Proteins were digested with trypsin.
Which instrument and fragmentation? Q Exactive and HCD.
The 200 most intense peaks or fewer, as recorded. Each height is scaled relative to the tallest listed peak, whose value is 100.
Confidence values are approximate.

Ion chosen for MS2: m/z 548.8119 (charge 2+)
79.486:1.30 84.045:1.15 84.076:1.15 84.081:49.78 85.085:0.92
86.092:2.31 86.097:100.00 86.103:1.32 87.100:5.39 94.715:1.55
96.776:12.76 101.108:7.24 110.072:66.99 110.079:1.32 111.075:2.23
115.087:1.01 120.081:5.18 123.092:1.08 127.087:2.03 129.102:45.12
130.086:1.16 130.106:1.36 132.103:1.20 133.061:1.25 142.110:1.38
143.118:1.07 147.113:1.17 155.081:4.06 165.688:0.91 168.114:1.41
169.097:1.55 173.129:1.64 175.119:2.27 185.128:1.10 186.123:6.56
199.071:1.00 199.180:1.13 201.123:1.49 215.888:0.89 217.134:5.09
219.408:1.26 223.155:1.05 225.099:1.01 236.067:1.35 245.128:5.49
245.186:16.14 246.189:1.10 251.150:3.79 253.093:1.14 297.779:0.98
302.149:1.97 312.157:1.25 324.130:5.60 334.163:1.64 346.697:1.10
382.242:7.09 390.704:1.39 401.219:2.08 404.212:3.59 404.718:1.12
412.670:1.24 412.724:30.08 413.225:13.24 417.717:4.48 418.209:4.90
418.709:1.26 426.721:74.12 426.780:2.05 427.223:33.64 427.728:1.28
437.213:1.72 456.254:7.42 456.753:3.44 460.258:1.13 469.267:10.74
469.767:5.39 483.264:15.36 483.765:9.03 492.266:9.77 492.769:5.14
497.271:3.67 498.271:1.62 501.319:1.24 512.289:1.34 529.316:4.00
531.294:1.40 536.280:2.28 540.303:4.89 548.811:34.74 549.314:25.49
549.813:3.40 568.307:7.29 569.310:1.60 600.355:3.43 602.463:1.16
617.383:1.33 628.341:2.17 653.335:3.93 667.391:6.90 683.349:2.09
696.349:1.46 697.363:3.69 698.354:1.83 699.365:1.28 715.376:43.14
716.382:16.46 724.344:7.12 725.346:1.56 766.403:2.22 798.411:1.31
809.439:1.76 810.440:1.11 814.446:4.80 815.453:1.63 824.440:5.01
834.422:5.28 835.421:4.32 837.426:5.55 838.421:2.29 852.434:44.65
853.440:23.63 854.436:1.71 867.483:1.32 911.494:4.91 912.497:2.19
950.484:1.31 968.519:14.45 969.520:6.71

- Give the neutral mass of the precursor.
  Using (m/z − 1.00728) × 2, the mass is 1095.609 Da.

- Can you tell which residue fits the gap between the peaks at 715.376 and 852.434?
  The difference is 137.058, which corresponds to histidine (H), residue mass 137.059.

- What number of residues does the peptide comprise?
  Residue count: 10.

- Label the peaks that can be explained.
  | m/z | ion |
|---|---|
| 84.081 | Imm-K-NH3 |
| 85.085 | Imm-K-NH3 iso1 |
| 86.097 | Imm-L/I |
| 87.100 | Imm-L/I iso1 |
| 101.108 | a1 |
| 110.072 | Imm-H |
| 111.075 | Imm-H iso1 |
| 120.081 | Imm-F |
| 127.087 | internal GP-CO |
| 132.103 | y1 |
| 155.081 | internal GP |
| 168.114 | b2-H2O |
| 169.097 | b2-NH3 |
| 186.123 | b2 |
| 217.134 | internal PF-CO |
| 223.155 | internal HL-CO |
| 225.099 | internal DH-CO |
| 245.128 | internal PF |
| 245.186 | y2 |
| 246.189 | y2 iso1 |
| 251.150 | internal HL |
| 253.093 | internal DH |
| 302.149 | internal GPF |
| 324.130 | internal ADH |
| 382.242 | y3 |
| 401.219 | internal GPFV |
| 417.717 | b8-H2O++ |
| 418.209 | b8-NH3++ |
| 418.709 | b8-NH3++ iso1 |
| 426.721 | b8++ |
| 427.223 | b8++ iso1 |
| 427.728 | b8++ iso2 |
| 437.213 | internal ADHL |
| 456.254 | y8++ |
| 456.753 | y8++ iso1 |
| 483.264 | b9++ |
| 483.765 | b9++ iso1 |
| 497.271 | y4 |
| 498.271 | y4 iso1 |
| 501.319 | a5 |
| 512.289 | b5-NH3 |
| 529.316 | b5 |
| 540.303 | precursor-NH3++ |
| 548.811 | precursor++ |
| 549.314 | precursor++ iso1 |
| 549.813 | precursor++ iso2 |
| 568.307 | y5 |
| 569.310 | y5 iso1 |
| 600.355 | b6 |
| 697.363 | b7-H2O |
| 698.354 | b7-NH3 |
| 699.365 | b7-NH3 iso1 |
| 715.376 | b7 |
| 716.382 | b7 iso1 |
| 814.446 | y7 |
| 815.453 | y7 iso1 |
| 824.440 | a8 |
| 834.422 | b8-H2O |
| 835.421 | b8-H2O iso1 |
| 852.434 | b8 |
| 853.440 | b8 iso1 |
| 854.436 | b8 iso2 |
| 911.494 | y8 |
| 912.497 | y8 iso1 |
| 968.519 | y9 |
| 969.520 | y9 iso1 |

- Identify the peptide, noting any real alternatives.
  1. KGPFVADHLL: 99%

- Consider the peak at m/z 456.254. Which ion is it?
  m/z 456.254, ion y8++, the last 8 residues (PFVADHLL), charge 2+.